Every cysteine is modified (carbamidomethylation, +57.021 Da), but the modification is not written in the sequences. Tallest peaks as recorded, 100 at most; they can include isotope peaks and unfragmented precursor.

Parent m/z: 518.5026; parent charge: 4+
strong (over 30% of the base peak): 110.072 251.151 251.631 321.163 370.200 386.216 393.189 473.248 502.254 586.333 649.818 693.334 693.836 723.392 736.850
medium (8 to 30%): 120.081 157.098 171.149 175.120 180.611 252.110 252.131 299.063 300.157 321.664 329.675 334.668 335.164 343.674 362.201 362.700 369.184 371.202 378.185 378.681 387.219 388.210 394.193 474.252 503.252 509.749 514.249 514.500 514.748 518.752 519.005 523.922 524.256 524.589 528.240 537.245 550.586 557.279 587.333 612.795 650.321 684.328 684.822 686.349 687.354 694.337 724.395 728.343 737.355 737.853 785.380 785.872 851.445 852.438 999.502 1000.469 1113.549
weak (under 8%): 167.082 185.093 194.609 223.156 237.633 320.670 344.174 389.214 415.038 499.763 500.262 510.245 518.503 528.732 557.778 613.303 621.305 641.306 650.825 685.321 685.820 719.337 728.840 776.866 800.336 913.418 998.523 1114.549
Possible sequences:
1. HLHNPSSGQN(deam)FQHLSPNR (90%)
2. HLHNPSSGQNFQ(deam)HLSPNR (10%)
The peaks do not settle the modification site.
PTMs: deamidation on N10; Chemical formula: C88H131N31O28; Calculated mass: 2069.9780 Da; Precursor mass error: +1.6 ppm; Cleavages seen: 15 of 17; Source protein: Ankyrin repeat domain-containing protein 55 (ANKRD55, Q3KP44); Location: 537-554; Precursor neutral mass: 2069.981 Da; Stretches of unproven order: H1-L2, P16-N17
Interpreted peaks (first sequence):
m/z 175.120: y1
m/z 386.216: y3
m/z 473.248: y4
m/z 586.333: y5
m/z 723.392: y6
m/z 362.201: y6^2
m/z 851.445: y7
m/z 998.523: y8
m/z 499.763: y8^2
m/z 1113.549: y9
m/z 557.279: y9^2
m/z 621.305: y10^2
m/z 649.818: y11^2
m/z 693.334: y12^2
m/z 736.850: y13^2
m/z 785.380: y14^2
m/z 523.922: y14^3
m/z 251.151: b2
m/z 388.210: b3
m/z 194.609: b3^2
m/z 502.254: b4
m/z 251.631: b4^2
m/z 300.157: b5^2
m/z 343.674: b6^2
m/z 537.245: b10^2
m/z 612.795: y10-17^2
m/z 641.306: y11-17^2
m/z 684.328: y12-18^2
m/z 684.822: y12-17^2
m/z 728.343: y13-17^2
m/z 776.866: y14-17^2
m/z 370.200: b3-18
m/z 334.668: b6-18^2
m/z 335.164: b6-17^2
m/z 378.185: b7-18^2
m/z 528.240: b10-18^2
m/z 528.732: b10-17^2
m/z 223.156: a2
m/z 514.249: prec-17^4
m/z 518.503: prec^4
m/z 157.098: int(PS-28)
m/z 167.082: int(PS-18)
m/z 185.093: int(PS)
m/z 252.110: int(HN)
m/z 110.072: Imm-H
m/z 120.081: Imm-F
m/z 252.131: b4^2 M+1
m/z 344.174: b6^2 M+1
m/z 362.700: y6^2 M+1
m/z 371.202: b3-18 M+1
m/z 387.219: y3 M+1
m/z 389.214: b3 M+1
m/z 474.252: y4 M+1
m/z 500.262: y8^2 M+1
m/z 514.500: prec-17^4 M+1
m/z 514.748: prec-17^4 M+2
m/z 518.752: prec^4 M+1
m/z 519.005: prec^4 M+2
m/z 524.256: y14^3 M+1
m/z 524.589: y14^3 M+2
m/z 557.778: y9^2 M+1
m/z 587.333: y5 M+1
m/z 650.321: y11^2 M+1
m/z 650.825: y11^2 M+2
m/z 685.321: y12-17^2 M+1
m/z 685.820: y12-17^2 M+2
m/z 693.836: y12^2 M+1
m/z 694.337: y12^2 M+2
m/z 724.395: y6 M+1
m/z 728.840: y13-17^2 M+1
m/z 737.355: y13^2 M+1
m/z 737.853: y13^2 M+2
m/z 1114.549: y9 M+1

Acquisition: organism=Homo sapiens. Proteins were digested with trypsin. MS2 fragmentation method: HCD.